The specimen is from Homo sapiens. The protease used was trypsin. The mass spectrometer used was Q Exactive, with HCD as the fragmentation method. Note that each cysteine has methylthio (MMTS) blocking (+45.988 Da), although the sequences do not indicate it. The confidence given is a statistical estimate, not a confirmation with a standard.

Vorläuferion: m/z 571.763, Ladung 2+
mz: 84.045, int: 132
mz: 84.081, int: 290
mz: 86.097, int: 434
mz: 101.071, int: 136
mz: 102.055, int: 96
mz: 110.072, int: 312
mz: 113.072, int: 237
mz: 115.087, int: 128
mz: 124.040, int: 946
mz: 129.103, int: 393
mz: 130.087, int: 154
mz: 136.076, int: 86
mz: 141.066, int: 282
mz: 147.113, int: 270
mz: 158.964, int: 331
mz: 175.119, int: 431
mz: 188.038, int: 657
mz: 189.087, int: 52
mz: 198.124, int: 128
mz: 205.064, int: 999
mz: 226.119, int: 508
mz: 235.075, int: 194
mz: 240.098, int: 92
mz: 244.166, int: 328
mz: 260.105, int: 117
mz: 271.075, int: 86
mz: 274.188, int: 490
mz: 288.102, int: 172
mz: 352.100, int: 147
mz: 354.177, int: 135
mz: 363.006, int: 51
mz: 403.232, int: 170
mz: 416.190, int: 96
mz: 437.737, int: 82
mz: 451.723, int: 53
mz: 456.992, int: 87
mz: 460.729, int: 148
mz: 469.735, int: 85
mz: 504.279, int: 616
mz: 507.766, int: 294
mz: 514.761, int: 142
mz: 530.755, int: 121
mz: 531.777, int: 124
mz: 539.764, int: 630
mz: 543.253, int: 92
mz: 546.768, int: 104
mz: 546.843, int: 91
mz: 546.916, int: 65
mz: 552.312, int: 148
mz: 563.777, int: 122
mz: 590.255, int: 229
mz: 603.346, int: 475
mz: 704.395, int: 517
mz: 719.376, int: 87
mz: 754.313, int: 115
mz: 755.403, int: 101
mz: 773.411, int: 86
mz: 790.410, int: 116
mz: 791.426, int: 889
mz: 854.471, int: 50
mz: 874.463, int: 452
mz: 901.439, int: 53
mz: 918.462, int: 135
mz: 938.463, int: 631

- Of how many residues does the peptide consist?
  Its length is 10 residues.

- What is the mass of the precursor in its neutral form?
  1141.511 Da; that is (m/z − 1.00728) times 2.

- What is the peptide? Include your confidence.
  GM(+15.99)M(+15.99)STVTEVR, probability 99%

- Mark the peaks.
  84.045,imm E-H2O
102.055,imm E
141.066,b2-CH4SO+
175.119,y1+
205.064,b2+
274.188,y2+
288.102,b3-CH4SO+
352.100,b3+
403.232,y3+
437.737,y8-CH4SO++
460.729,y8-H2O++
469.735,y8++
504.279,y4+
539.764,prec-CH4SO++
543.253,y9++
603.346,y5+
704.395,y6+
773.411,y7-H2O+
791.426,y7+
874.463,y8-CH4SO+
938.463,y8+

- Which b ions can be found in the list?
  b2 and b3.

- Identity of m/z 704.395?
  The peak at m/z 704.395 is assigned to y6+, which represents the last 6 residues (TVTEVR), charge 1+.

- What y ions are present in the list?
  y1, y2, y3, y4, y5, y6, y7, y8 and y9.

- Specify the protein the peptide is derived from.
  Proteasome adapter and scaffold protein ECM29 (ECPAS, Q5VYK3), residues 1262 to 1271.